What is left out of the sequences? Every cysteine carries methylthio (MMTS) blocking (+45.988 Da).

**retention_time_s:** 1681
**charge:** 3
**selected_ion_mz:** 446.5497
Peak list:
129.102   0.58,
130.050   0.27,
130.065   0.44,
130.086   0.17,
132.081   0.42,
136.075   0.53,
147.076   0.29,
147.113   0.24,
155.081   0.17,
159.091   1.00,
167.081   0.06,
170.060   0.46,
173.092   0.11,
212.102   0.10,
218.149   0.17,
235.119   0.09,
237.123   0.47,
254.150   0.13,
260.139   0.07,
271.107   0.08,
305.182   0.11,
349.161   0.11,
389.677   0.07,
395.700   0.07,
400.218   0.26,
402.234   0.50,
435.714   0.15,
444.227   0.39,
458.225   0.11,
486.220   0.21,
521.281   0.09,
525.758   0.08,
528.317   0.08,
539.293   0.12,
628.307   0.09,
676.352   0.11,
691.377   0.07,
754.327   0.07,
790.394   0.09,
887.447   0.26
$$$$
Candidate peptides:
1. WTYPNHHPSAK, very high
Theoretical neutral mass: 1336.6313 Da
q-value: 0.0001
What each peak is: 147.11 = y1; 218.15 = y2; 305.18 = y3; 402.23 = y4; 539.29 = y5; 676.35 = y6; 790.39 = y7; 395.70 = y7^2; 887.45 = y8; 444.23 = y8^2; 525.76 = y9^2; 129.10 = y1-H2O; 130.09 = y1-NH3; 521.28 = y5-H2O; 435.71 = y8-NH3^2; 260.14 = a2; 212.10 = int(PN); 235.12 = int(HP); 349.16 = int(PNH); 486.22 = int(PNHH); 136.08 = imm(Y); 159.09 = imm(W)

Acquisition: The sample analysed here came from Marchantia polymorpha. The enzyme used for digestion was trypsin. Run on Orbitrap Exploris 480, fragmented with HCD.